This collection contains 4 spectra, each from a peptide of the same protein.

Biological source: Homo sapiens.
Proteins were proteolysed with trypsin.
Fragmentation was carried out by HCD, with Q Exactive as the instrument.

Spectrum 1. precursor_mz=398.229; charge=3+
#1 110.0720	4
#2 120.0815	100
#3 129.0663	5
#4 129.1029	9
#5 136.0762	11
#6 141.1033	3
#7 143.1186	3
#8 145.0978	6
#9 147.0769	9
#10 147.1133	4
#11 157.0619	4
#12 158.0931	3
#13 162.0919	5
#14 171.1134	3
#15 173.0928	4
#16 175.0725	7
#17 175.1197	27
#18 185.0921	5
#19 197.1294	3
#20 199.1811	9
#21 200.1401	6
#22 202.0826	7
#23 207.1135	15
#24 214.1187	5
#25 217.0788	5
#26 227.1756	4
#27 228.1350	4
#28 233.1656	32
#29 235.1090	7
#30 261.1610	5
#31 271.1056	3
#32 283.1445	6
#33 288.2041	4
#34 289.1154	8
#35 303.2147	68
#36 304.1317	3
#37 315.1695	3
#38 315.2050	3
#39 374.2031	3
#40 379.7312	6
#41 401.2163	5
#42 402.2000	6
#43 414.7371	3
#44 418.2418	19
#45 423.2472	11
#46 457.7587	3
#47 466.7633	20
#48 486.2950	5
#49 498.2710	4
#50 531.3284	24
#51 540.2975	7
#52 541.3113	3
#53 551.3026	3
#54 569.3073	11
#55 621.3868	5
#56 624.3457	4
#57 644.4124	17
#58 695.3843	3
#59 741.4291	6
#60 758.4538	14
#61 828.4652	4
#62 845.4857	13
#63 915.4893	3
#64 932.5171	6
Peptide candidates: {"LFSSNLIDKR": "confident, 99%"}
Fragment annotation:
#1 110.0720	4 (?)
#2 120.0815	100 (imm F)
#3 129.0663	5 (?)
#4 129.1029	9 (?)
#5 136.0762	11 (?)
#6 141.1033	3 (?)
#7 143.1186	3 (?)
#8 145.0978	6 (?)
#9 147.0769	9 (int(SS-CO))
#10 147.1133	4 (?)
#11 157.0619	4 (int(SS-H2O))
#12 158.0931	3 (y1-NH3+)
#13 162.0919	5 (?)
#14 171.1134	3 (?)
#15 173.0928	4 (?)
#16 175.0725	7 (int(SS))
#17 175.1197	27 (y1+)
#18 185.0921	5 (?)
#19 197.1294	3 (?)
#20 199.1811	9 (int(LI-CO))
#21 200.1401	6 (int(NL-CO))
#22 202.0826	7 (int(SN))
#23 207.1135	15 (int(FS-CO))
#24 214.1187	5 (?)
#25 217.0788	5 (?)
#26 227.1756	4 (int(LI))
#27 228.1350	4 (int(NL))
#28 233.1656	32 (a2+)
#29 235.1090	7 (int(FS))
#30 261.1610	5 (b2+)
#31 271.1056	3 (int(SSN-H2O))
#32 283.1445	6 (?)
#33 288.2041	4 (?)
#34 289.1154	8 (int(SSN))
#35 303.2147	68 (y2+)
#36 304.1317	3 (?)
#37 315.1695	3 (int(SNL))
#38 315.2050	3 (?)
#39 374.2031	3 (?)
#40 379.7312	6 (y6++)
#41 401.2163	5 (y3-NH3+)
#42 402.2000	6 (int(SSNL))
#43 414.7371	3 (y7-NH3++)
#44 418.2418	19 (y3+)
#45 423.2472	11 (y7++)
#46 457.7587	3 (y8-H2O++)
#47 466.7633	20 (y8++)
#48 486.2950	5 (?)
#49 498.2710	4 (?)
#50 531.3284	24 (y4+)
#51 540.2975	7 (y9++)
#52 541.3113	3 (?)
#53 551.3026	3 (?)
#54 569.3073	11 (?)
#55 621.3868	5 (?)
#56 624.3457	4 (?)
#57 644.4124	17 (y5+)
#58 695.3843	3 (?)
#59 741.4291	6 (y6-NH3+)
#60 758.4538	14 (y6+)
#61 828.4652	4 (y7-NH3+)
#62 845.4857	13 (y7+)
#63 915.4893	3 (y8-NH3+)
#64 932.5171	6 (y8+)

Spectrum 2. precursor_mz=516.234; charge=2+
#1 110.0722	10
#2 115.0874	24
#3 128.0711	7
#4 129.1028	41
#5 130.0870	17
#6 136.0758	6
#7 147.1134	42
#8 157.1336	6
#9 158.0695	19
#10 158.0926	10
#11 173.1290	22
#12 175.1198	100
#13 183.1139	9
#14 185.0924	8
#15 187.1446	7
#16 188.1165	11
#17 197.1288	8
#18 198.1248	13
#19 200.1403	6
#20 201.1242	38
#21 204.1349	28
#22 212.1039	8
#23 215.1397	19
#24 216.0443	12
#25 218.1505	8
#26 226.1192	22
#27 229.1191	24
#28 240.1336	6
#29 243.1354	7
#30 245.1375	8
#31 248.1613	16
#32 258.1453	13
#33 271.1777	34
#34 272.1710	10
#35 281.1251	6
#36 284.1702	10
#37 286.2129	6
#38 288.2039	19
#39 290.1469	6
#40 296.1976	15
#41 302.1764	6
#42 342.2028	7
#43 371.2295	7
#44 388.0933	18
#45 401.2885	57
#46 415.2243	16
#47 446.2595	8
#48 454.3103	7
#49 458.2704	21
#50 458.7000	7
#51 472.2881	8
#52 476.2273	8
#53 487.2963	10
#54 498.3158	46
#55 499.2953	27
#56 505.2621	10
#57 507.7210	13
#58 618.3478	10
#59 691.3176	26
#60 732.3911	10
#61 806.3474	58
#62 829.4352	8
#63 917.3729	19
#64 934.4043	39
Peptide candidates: {"PQDSQWDR": "confident, 99%"}
Fragment annotation:
#1 110.0722	10 (?)
#2 115.0874	24 (?)
#3 128.0711	7 (?)
#4 129.1028	41 (?)
#5 130.0870	17 (?)
#6 136.0758	6 (?)
#7 147.1134	42 (?)
#8 157.1336	6 (?)
#9 158.0695	19 (?)
#10 158.0926	10 (y1-NH3+)
#11 173.1290	22 (?)
#12 175.1198	100 (y1+)
#13 183.1139	9 (?)
#14 185.0924	8 (?)
#15 187.1446	7 (?)
#16 188.1165	11 (?)
#17 197.1288	8 (?)
#18 198.1248	13 (a2+)
#19 200.1403	6 (?)
#20 201.1242	38 (?)
#21 204.1349	28 (?)
#22 212.1039	8 (?)
#23 215.1397	19 (?)
#24 216.0443	12 (?)
#25 218.1505	8 (?)
#26 226.1192	22 (b2+)
#27 229.1191	24 (?)
#28 240.1336	6 (?)
#29 243.1354	7 (?)
#30 245.1375	8 (?)
#31 248.1613	16 (?)
#32 258.1453	13 (?)
#33 271.1777	34 (?)
#34 272.1710	10 (?)
#35 281.1251	6 (?)
#36 284.1702	10 (?)
#37 286.2129	6 (?)
#38 288.2039	19 (?)
#39 290.1469	6 (y2+)
#40 296.1976	15 (?)
#41 302.1764	6 (?)
#42 342.2028	7 (?)
#43 371.2295	7 (?)
#44 388.0933	18 (?)
#45 401.2885	57 (?)
#46 415.2243	16 (?)
#47 446.2595	8 (?)
#48 454.3103	7 (?)
#49 458.2704	21 (?)
#50 458.7000	7 (y7-H2O++)
#51 472.2881	8 (?)
#52 476.2273	8 (y3+)
#53 487.2963	10 (?)
#54 498.3158	46 (?)
#55 499.2953	27 (?)
#56 505.2621	10 (?)
#57 507.7210	13 (parent-NH3++)
#58 618.3478	10 (?)
#59 691.3176	26 (y5+)
#60 732.3911	10 (?)
#61 806.3474	58 (y6+)
#62 829.4352	8 (?)
#63 917.3729	19 (y7-NH3+)
#64 934.4043	39 (y7+)

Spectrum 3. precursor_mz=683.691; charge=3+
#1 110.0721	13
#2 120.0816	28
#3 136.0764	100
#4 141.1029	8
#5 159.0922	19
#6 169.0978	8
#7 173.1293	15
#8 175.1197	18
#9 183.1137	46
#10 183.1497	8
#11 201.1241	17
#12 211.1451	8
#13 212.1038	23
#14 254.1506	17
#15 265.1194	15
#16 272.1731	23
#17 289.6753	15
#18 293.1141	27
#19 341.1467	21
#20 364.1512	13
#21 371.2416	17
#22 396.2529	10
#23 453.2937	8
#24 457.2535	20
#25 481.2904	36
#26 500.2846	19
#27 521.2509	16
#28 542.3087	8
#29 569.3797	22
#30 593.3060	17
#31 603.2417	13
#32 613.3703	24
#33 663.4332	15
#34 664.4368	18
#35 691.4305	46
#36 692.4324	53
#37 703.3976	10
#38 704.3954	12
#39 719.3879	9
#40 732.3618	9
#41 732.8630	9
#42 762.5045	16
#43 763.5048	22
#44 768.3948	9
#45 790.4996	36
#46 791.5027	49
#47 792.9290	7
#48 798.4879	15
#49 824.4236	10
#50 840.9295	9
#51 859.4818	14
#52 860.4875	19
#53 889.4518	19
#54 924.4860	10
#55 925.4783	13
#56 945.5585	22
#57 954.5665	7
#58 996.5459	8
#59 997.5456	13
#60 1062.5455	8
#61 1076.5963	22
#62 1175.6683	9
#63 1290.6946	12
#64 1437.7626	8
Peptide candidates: {"ISAPNEFDVMFK[Carbamidomethyl]LEVPR": "probable, 90%"}
Fragment annotation:
#1 110.0721	13 (?)
#2 120.0816	28 (imm F)
#3 136.0764	100 (?)
#4 141.1029	8 (?)
#5 159.0922	19 (?)
#6 169.0978	8 (?)
#7 173.1293	15 (a2+)
#8 175.1197	18 (y1+)
#9 183.1137	46 (b2-H2O+)
#10 183.1497	8 (?)
#11 201.1241	17 (b2+)
#12 211.1451	8 (?)
#13 212.1038	23 (?)
#14 254.1506	17 (b3-H2O+)
#15 265.1194	15 (?)
#16 272.1731	23 (y2+)
#17 289.6753	15 (?)
#18 293.1141	27 (?)
#19 341.1467	21 (int(PNE))
#20 364.1512	13 (?)
#21 371.2416	17 (y3+)
#22 396.2529	10 (?)
#23 453.2937	8 (?)
#24 457.2535	20 (?)
#25 481.2904	36 (?)
#26 500.2846	19 (y4+)
#27 521.2509	16 (?)
#28 542.3087	8 (?)
#29 569.3797	22 (?)
#30 593.3060	17 (y14+++)
#31 603.2417	13 (int(PNEFD))
#32 613.3703	24 (y5+)
#33 663.4332	15 (?)
#34 664.4368	18 (?)
#35 691.4305	46 (?)
#36 692.4324	53 (?)
#37 703.3976	10 (?)
#38 704.3954	12 (?)
#39 719.3879	9 (y11++)
#40 732.3618	9 (?)
#41 732.8630	9 (?)
#42 762.5045	16 (?)
#43 763.5048	22 (?)
#44 768.3948	9 (?)
#45 790.4996	36 (?)
#46 791.5027	49 (?)
#47 792.9290	7 (?)
#48 798.4879	15 (y6+)
#49 824.4236	10 (?)
#50 840.9295	9 (y13++)
#51 859.4818	14 (?)
#52 860.4875	19 (?)
#53 889.4518	19 (b15++)
#54 924.4860	10 (?)
#55 925.4783	13 (?)
#56 945.5585	22 (y7+)
#57 954.5665	7 (?)
#58 996.5459	8 (?)
#59 997.5456	13 (?)
#60 1062.5455	8 (?)
#61 1076.5963	22 (y8+)
#62 1175.6683	9 (y9+)
#63 1290.6946	12 (y10+)
#64 1437.7626	8 (y11+)

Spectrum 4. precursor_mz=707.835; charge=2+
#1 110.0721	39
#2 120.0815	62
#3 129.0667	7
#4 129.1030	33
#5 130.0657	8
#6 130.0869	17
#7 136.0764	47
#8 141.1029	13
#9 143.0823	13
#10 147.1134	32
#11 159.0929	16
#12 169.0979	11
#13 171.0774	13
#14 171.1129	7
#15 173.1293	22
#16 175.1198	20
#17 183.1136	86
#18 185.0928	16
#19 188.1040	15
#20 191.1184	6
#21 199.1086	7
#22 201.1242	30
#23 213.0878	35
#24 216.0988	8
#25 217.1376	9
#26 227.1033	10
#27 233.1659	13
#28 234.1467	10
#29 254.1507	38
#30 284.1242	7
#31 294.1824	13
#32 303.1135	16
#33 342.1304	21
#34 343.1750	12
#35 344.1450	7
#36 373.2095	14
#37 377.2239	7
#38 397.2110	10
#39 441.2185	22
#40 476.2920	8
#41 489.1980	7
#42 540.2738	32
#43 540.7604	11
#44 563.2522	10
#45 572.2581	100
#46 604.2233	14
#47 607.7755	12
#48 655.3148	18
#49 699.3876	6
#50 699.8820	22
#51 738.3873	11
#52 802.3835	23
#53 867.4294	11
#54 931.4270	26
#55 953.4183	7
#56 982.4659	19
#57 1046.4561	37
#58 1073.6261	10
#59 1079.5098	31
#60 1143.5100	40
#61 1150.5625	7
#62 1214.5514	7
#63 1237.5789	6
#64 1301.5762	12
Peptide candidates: {"ISAPN[Deamidated]EFDVM[Oxidation]FK": "confident, 99%"}
Fragment annotation:
#1 110.0721	39 (?)
#2 120.0815	62 (imm F)
#3 129.0667	7 (?)
#4 129.1030	33 (y1-H2O+)
#5 130.0657	8 (?)
#6 130.0869	17 (y1-NH3+)
#7 136.0764	47 (?)
#8 141.1029	13 (int(AP-CO))
#9 143.0823	13 (?)
#10 147.1134	32 (y1+)
#11 159.0929	16 (?)
#12 169.0979	11 (int(AP))
#13 171.0774	13 (?)
#14 171.1129	7 (?)
#15 173.1293	22 (a2+)
#16 175.1198	20 (?)
#17 183.1136	86 (b2-H2O+)
#18 185.0928	16 (int(PN[Deamidated]-CO))
#19 188.1040	15 (?)
#20 191.1184	6 (?)
#21 199.1086	7 (?)
#22 201.1242	30 (b2+)
#23 213.0878	35 (int(PN[Deamidated]))
#24 216.0988	8 (?)
#25 217.1376	9 (?)
#26 227.1033	10 (?)
#27 233.1659	13 (?)
#28 234.1467	10 (?)
#29 254.1507	38 (b3-H2O+)
#30 284.1242	7 (int(APN[Deamidated]))
#31 294.1824	13 (y2+)
#32 303.1135	16 (?)
#33 342.1304	21 (int(PN[Deamidated]E))
#34 343.1750	12 (?)
#35 344.1450	7 (?)
#36 373.2095	14 (?)
#37 377.2239	7 (?)
#38 397.2110	10 (?)
#39 441.2185	22 (y3+)
#40 476.2920	8 (y4-CH4SO+)
#41 489.1980	7 (int(PN[Deamidated]EF))
#42 540.2738	32 (?)
#43 540.7604	11 (?)
#44 563.2522	10 (y9-H2O++)
#45 572.2581	100 (y9++)
#46 604.2233	14 (int(PN[Deamidated]EFD))
#47 607.7755	12 (y10++)
#48 655.3148	18 (y5+)
#49 699.3876	6 (?)
#50 699.8820	22 (?)
#51 738.3873	11 (y6-CH4SO+)
#52 802.3835	23 (y6+)
#53 867.4294	11 (y7-CH4SO+)
#54 931.4270	26 (y7+)
#55 953.4183	7 (?)
#56 982.4659	19 (?)
#57 1046.4561	37 (y8+)
#58 1073.6261	10 (?)
#59 1079.5098	31 (y9-CH4SO+)
#60 1143.5100	40 (y9+)
#61 1150.5625	7 (?)
#62 1214.5514	7 (y10+)
#63 1237.5789	6 (y11-CH4SO+)
#64 1301.5762	12 (y11+)

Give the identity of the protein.
Cyclic GMP-AMP synthase (CGAS, Q8N884).

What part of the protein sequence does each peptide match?
ISAPNEFDVMFK (220-231), ISAPNEFDVMFKLEVPR (220-236), PQDSQWDR (450-457), LFSSNLIDKR (490-499).

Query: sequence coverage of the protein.
Together they cover 35 out of 522 residues (7%).